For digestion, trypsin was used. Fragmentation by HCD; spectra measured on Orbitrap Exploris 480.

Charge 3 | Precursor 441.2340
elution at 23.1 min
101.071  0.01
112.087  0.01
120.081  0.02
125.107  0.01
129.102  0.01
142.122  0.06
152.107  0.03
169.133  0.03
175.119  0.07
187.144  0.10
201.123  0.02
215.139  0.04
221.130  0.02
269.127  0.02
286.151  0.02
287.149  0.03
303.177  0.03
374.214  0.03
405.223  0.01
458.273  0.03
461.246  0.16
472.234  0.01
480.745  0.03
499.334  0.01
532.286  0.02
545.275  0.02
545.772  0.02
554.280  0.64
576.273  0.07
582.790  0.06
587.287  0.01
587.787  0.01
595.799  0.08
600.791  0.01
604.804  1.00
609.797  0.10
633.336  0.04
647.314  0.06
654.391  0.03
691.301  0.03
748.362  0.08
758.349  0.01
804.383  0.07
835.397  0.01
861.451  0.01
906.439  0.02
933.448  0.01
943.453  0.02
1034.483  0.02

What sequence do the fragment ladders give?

Precursor m/z 441.2340 at 3+ works out to 1320.680 Da neutral mass.

In the y series, reading runs from the C-terminus and begins at water plus a proton (19.018):
y1 175.119: +156.101 = R
y2 303.177: +128.058 = Q
y3 374.214: +71.037 = A
y4 461.246: +87.032 = S
y5 576.273: +115.027 = D
y6 691.301: +115.028 = D
y7 804.383: +113.082 = L/I
From the last y ion to the whole peptide (MH+): 517.30 = an unassigned stretch

b ions: N-terminus first, starting mass one proton (1.007):
b2 215.139: +214.132 = a gap that fits L/I + T (order open)
b(n) 861.451: +646.312 = an unassigned stretch

From b 215.139, y 804.383 and the neutral mass: 303.17 = a gap that fits F + R (order open)

The steps fix [214.132][303.17]LDDSAQR, where a mass stands for residues that they leave open. Mass does not tell L from I, so L stands for either.

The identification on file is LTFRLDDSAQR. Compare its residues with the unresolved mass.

LT weighs 214.132, for the gap of 214.132.
FR weighs 303.170, for the gap of 303.17.
Whole peptide: calculated 1320.679 Da, measured 1320.680.

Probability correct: 99%
Labelled peaks: 175.119 is y1, 303.177 is y2, 374.214 is y3, 461.246 is y4, 576.273 is y5, 691.301 is y6, 804.383 is y7, 480.745 is y8++, 554.280 is y9++, 604.804 is y10++, 215.139 is b2, 861.451 is b7, 286.151 is y2-NH3, 943.453 is y8-NH3, 472.234 is y8-NH3++, 545.275 is y9-H2O++, 545.772 is y9-NH3++, 595.799 is y10-H2O++, 187.144 is a2, 405.223 is int. TFR, 532.286 is int. FRLD, 101.071 is immonium Q, 112.087 is immonium R-NH3, 120.081 is immonium F